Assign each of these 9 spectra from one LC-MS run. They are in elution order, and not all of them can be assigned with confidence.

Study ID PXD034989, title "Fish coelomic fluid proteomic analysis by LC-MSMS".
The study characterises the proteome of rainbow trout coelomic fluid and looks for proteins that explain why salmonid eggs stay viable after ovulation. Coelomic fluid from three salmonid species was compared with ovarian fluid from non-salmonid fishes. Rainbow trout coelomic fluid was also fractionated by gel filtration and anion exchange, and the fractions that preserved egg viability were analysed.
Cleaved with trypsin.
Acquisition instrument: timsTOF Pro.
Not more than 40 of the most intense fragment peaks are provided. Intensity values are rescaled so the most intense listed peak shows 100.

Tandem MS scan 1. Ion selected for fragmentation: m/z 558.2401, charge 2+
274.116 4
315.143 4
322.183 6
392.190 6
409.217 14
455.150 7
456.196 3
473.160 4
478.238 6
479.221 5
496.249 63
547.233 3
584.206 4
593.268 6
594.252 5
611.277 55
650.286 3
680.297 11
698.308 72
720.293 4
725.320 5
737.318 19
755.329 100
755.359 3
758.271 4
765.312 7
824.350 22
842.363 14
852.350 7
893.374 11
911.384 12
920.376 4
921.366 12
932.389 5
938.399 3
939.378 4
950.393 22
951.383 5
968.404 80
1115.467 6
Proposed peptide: WSDGSSSSFR (probable, 90%)
Modified residues: none | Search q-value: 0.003 | Protein match: C-type lectin domain-containing protein (A0A8D0DF46) | Protein positions: 72-81 | Precursor neutral mass: 1114.466 Da
Peak labels:
274.116 4 b(2)
315.143 4 ?
322.183 6 y(2)
392.190 6 y(3)-NH3
409.217 14 y(3)
455.150 7 ?
456.196 3 y(9)-H2O++
473.160 4 ?
478.238 6 y(4)-H2O
479.221 5 y(4)-NH3
496.249 63 y(4)
547.233 3 ?
584.206 4 ?
593.268 6 ?
594.252 5 ?
611.277 55 ?
650.286 3 ?
680.297 11 ?
698.308 72 ?
720.293 4 ?
725.320 5 ?
737.318 19 ?
755.329 100 ?
755.359 3 ?
758.271 4 ?
765.312 7 ?
824.350 22 y(8)-H2O
842.363 14 y(8)
852.350 7 ?
893.374 11 ?
911.384 12 y(9)-H2O
920.376 4 ?
921.366 12 ?
932.389 5 ?
938.399 3 ?
939.378 4 ?
950.393 22 ?
951.383 5 ?
968.404 80 ?
1115.467 6 p

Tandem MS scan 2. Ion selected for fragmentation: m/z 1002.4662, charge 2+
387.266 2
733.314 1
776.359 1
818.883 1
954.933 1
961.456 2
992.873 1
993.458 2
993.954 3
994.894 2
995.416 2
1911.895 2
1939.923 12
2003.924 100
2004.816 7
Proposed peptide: M[Oxidation]SQLEQM[Oxidation]SHDNGNLVLR (possible, 60%); or something else (possible, 40%)
Precursor neutral mass: 2002.918 Da
Peak labels:
387.266 2 y(3)
733.314 1 b(6)
776.359 1 ?
818.883 1 ?
954.933 1 ?
961.456 2 ?
992.873 1 ?
993.458 2 p-H2O++
993.954 3 p-NH3++
994.894 2 ?
995.416 2 ?
1911.895 2 ?
1939.923 12 ?
2003.924 100 p
2004.816 7 ?

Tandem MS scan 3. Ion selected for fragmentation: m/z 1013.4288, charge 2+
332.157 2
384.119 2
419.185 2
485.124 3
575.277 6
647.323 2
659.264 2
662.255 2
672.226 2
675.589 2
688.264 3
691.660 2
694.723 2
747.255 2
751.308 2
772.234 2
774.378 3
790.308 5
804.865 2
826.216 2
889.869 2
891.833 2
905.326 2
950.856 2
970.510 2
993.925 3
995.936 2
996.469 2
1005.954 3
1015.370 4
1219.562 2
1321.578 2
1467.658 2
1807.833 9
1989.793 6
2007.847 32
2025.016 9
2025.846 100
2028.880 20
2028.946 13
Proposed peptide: NNGDGTFTDMAQQAGVEDR (possible, 60%); or something else (possible, 40%)
Precursor neutral mass: 2024.843 Da
Peak labels:
332.157 2 ?
384.119 2 b(4)-NH3
419.185 2 y(3)
485.124 3 ?
575.277 6 y(5)
647.323 2 ?
659.264 2 ?
662.255 2 ?
672.226 2 ?
675.589 2 ?
688.264 3 b(7)-H2O
691.660 2 ?
694.723 2 ?
747.255 2 ?
751.308 2 ?
772.234 2 ?
774.378 3 y(7)
790.308 5 b(8)-NH3
804.865 2 y(15)-NH3++
826.216 2 ?
889.869 2 ?
891.833 2 ?
905.326 2 b(9)-NH3
950.856 2 ?
970.510 2 ?
993.925 3 ?
995.936 2 ?
996.469 2 ?
1005.954 3 ?
1015.370 4 ?
1219.562 2 ?
1321.578 2 ?
1467.658 2 y(13)
1807.833 9 ?
1989.793 6 ?
2007.847 32 ?
2025.016 9 ?
2025.846 100 p
2028.880 20 ?
2028.946 13 ?

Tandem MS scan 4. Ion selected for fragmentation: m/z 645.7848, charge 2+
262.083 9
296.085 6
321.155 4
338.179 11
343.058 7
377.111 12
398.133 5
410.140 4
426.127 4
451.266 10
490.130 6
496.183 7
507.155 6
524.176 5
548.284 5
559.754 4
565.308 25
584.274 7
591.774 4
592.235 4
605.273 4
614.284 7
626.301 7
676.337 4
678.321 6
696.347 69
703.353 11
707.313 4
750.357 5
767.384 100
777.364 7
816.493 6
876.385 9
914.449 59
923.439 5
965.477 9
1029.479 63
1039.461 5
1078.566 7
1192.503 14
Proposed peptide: NM[Oxidation]DFAMNLYR (confident, 99%)
Modified residues: oxidation on M2 | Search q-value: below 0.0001 | Precursor neutral mass: 1289.555 Da
Peak labels:
262.083 9 b(2)
296.085 6 ?
321.155 4 y(2)-NH3
338.179 11 y(2)
343.058 7 ?
377.111 12 b(3)
398.133 5 ?
410.140 4 ?
426.127 4 ?
451.266 10 y(3)
490.130 6 ?
496.183 7 a(4)
507.155 6 b(4)-NH3
524.176 5 b(4)
548.284 5 y(4)-NH3
559.754 4 ?
565.308 25 y(4)
584.274 7 ?
591.774 4 ?
592.235 4 ?
605.273 4 ?
614.284 7 ?
626.301 7 ?
676.337 4 ?
678.321 6 ?
696.347 69 y(5)
703.353 11 ?
707.313 4 ?
750.357 5 y(6)-NH3
767.384 100 y(6)
777.364 7 ?
816.493 6 ?
876.385 9 ?
914.449 59 y(7)
923.439 5 ?
965.477 9 ?
1029.479 63 y(8)
1039.461 5 ?
1078.566 7 ?
1192.503 14 ?

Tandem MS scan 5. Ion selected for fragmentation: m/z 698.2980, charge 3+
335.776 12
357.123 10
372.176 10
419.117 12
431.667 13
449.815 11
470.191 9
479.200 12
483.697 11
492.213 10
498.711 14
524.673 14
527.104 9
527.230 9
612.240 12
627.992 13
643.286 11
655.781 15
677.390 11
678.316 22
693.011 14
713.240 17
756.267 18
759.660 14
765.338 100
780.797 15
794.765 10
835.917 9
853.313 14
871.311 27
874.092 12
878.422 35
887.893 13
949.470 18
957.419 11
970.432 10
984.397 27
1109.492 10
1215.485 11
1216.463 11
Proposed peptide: GTC[Carbamidomethyl]WHDNLC[Carbamidomethyl]ALSC[Carbamidomethyl]EELK (probable, 90%)
Modified residues: carbamidomethylation on C3, carbamidomethylation on C9 and carbamidomethylation on C13 | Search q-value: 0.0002 | Precursor neutral mass: 2091.872 Da
Peak labels:
335.776 12 ?
357.123 10 ?
372.176 10 EEL internal
419.117 12 ?
431.667 13 ?
449.815 11 ?
470.191 9 ?
479.200 12 ?
483.697 11 b(8)-H2O++
492.213 10 ?
498.711 14 ?
524.673 14 ?
527.104 9 ?
527.230 9 ?
612.240 12 ?
627.992 13 ?
643.286 11 ?
655.781 15 b(11)-H2O++
677.390 11 ?
678.316 22 y(5)
693.011 14 ?
713.240 17 ?
756.267 18 ?
759.660 14 ?
765.338 100 y(6)
780.797 15 ?
794.765 10 ?
835.917 9 ?
853.313 14 b(7)-H2O
871.311 27 b(7)
874.092 12 ?
878.422 35 y(7)
887.893 13 y(14)++
949.470 18 y(8)
957.419 11 ?
970.432 10 ?
984.397 27 b(8)
1109.492 10 y(9)
1215.485 11 b(10)
1216.463 11 ?

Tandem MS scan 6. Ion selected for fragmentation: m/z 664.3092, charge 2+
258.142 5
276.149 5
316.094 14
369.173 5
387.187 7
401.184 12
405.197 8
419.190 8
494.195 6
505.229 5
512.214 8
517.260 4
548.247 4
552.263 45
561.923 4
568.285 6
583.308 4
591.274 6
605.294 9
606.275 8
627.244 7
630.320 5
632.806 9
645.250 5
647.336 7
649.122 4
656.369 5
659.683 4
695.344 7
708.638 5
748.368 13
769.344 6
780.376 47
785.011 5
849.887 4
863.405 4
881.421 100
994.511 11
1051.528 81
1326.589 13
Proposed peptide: EM[Oxidation]GLTDLFEEK (confident, 99%)
Modified residues: oxidation on M2 | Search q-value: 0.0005 | Precursor neutral mass: 1326.604 Da
Peak labels:
258.142 5 y(2)-H2O
276.149 5 ?
316.094 14 b(3)-H2O
369.173 5 ?
387.187 7 y(3)-H2O
401.184 12 ?
405.197 8 y(3)
419.190 8 ?
494.195 6 ?
505.229 5 DLFE internal
512.214 8 ?
517.260 4 y(9)-H2O++
548.247 4 ?
552.263 45 y(4)
561.923 4 ?
568.285 6 ?
583.308 4 ?
591.274 6 y(10)-NH3++
605.294 9 ?
606.275 8 ?
627.244 7 ?
630.320 5 ?
632.806 9 ?
645.250 5 b(6)-H2O
647.336 7 y(5)-H2O
649.122 4 ?
656.369 5 ?
659.683 4 ?
695.344 7 ?
708.638 5 ?
748.368 13 ?
769.344 6 ?
780.376 47 y(6)
785.011 5 ?
849.887 4 ?
863.405 4 y(7)-H2O
881.421 100 y(7)
994.511 11 y(8)
1051.528 81 y(9)
1326.589 13 ?

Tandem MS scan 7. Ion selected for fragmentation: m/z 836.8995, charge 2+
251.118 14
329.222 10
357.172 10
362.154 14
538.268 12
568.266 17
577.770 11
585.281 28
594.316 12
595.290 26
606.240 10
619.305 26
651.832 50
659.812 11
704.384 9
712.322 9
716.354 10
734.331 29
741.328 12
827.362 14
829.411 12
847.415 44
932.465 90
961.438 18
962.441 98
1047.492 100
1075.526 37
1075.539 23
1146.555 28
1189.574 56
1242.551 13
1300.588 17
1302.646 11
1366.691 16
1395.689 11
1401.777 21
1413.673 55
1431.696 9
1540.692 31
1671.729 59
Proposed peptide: MFTFVDPMSMTPLR (probable, 90%)
Modified residues: none | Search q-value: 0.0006 | Precursor neutral mass: 1671.784 Da
Peak labels:
251.118 14 a(2)
329.222 10 ?
357.172 10 ?
362.154 14 b(3)-H2O
538.268 12 ?
568.266 17 ?
577.770 11 ?
585.281 28 ?
594.316 12 ?
595.290 26 ?
606.240 10 ?
619.305 26 ?
651.832 50 ?
659.812 11 ?
704.384 9 y(6)
712.322 9 ?
716.354 10 ?
734.331 29 ?
741.328 12 b(6)
827.362 14 ?
829.411 12 ?
847.415 44 ?
932.465 90 y(8)
961.438 18 ?
962.441 98 ?
1047.492 100 y(9)
1075.526 37 ?
1075.539 23 ?
1146.555 28 y(10)
1189.574 56 ?
1242.551 13 ?
1300.588 17 ?
1302.646 11 ?
1366.691 16 ?
1395.689 11 ?
1401.777 21 ?
1413.673 55 ?
1431.696 9 ?
1540.692 31 ?
1671.729 59 ?

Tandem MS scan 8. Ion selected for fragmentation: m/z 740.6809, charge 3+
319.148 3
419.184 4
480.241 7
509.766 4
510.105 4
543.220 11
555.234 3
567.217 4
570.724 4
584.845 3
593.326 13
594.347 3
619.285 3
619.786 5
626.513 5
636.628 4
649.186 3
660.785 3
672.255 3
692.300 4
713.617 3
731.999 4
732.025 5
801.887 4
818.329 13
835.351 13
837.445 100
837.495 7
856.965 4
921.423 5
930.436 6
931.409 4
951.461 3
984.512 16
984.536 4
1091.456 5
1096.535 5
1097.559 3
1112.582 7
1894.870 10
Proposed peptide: TSFGNAEGALC[Carbamidomethyl]QFPFLFEGK (probable, 90%)
Modified residues: carbamidomethylation on C11 | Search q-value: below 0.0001 | Protein match: Matrix metalloproteinase-9 (MMP9, B5X4C7) | Protein positions: 221-240 | Precursor neutral mass: 2219.021 Da
Peak labels:
319.148 3 ?
419.184 4 ?
480.241 7 y(4)
509.766 4 ?
510.105 4 ?
543.220 11 ?
555.234 3 ?
567.217 4 ?
570.724 4 ?
584.845 3 ?
593.326 13 y(5)
594.347 3 ?
619.285 3 ?
619.786 5 ?
626.513 5 ?
636.628 4 ?
649.186 3 ?
660.785 3 ?
672.255 3 ?
692.300 4 ?
713.617 3 ?
731.999 4 ?
732.025 5 ?
801.887 4 ?
818.329 13 b(9)-NH3
835.351 13 b(9)
837.445 100 y(7)
837.495 7 ?
856.965 4 ?
921.423 5 ?
930.436 6 ?
931.409 4 b(10)-NH3
951.461 3 ?
984.512 16 y(8)
984.536 4 ?
1091.456 5 ?
1096.535 5 ?
1097.559 3 ?
1112.582 7 ?
1894.870 10 ?

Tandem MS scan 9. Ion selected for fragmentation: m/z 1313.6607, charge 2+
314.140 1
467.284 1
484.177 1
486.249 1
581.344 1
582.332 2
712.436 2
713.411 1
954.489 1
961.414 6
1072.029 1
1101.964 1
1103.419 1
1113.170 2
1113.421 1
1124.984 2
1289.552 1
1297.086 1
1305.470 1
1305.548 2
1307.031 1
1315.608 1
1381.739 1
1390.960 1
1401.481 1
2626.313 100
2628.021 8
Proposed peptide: ISIGDLLPDSGVTLGLNPPLDGC[Carbamidomethyl]M[Oxidation]R (possible, 60%); or something else (possible, 40%)
Precursor neutral mass: 2625.307 Da
Peak labels:
314.140 1 ?
467.284 1 ?
484.177 1 ?
486.249 1 b(5)
581.344 1 ?
582.332 2 ?
712.436 2 b(7)
713.411 1 ?
954.489 1 ?
961.414 6 y(8)
1072.029 1 ?
1101.964 1 ?
1103.419 1 ?
1113.170 2 ?
1113.421 1 ?
1124.984 2 ?
1289.552 1 ?
1297.086 1 ?
1305.470 1 ?
1305.548 2 ?
1307.031 1 ?
1315.608 1 ?
1381.739 1 b(14)
1390.960 1 ?
1401.481 1 ?
2626.313 100 p
2628.021 8 ?